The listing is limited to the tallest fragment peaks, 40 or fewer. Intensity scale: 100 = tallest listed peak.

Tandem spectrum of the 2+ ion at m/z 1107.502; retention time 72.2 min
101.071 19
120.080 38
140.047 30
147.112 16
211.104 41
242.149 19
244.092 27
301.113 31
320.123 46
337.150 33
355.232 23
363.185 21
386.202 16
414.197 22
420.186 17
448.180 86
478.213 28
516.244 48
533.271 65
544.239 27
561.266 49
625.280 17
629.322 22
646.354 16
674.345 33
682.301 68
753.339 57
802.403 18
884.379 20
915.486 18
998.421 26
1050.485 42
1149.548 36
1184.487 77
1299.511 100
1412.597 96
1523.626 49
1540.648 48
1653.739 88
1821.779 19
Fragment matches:
Q immonium 101.07
F immonium 120.08
y1 147.11
int. QI 242.15
int. DQ 244.09
int. GDQ 301.11
b3 320.12
int. QIL 355.23
y3 363.19
int. GDQI 414.20
a4 420.19
b4 448.18
y4 478.21
a5 533.27
b5-NH3 544.24
b5 561.27
y5 625.28
a6 646.35
b6 674.35
y6 682.30
y7 753.34
b7 802.40
y8 884.38
b8 915.49
y9 998.42
y11 1184.49
y12 1299.51
y13 1412.60
y14-NH3 1523.63
y14 1540.65
y15 1653.74
Possible peptides:
1. FGDQILQIDGENMAGFDTDK	0.99
Bonds covered: 15 of 19; Protein: Syntenin-1-like (LOC116303745, A0A6P8IQJ3); Residues whose order the peaks leave open: F1-D3, G10-E11, T18-D19

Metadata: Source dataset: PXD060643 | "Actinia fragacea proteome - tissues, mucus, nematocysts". Species sampled: Actinia fragacea. Experimental condition: material: nematocysts; extract: SDT buffer protein extract, trypsin digest. Digestion was done with trypsin. Source instrument: Q Exactive HF.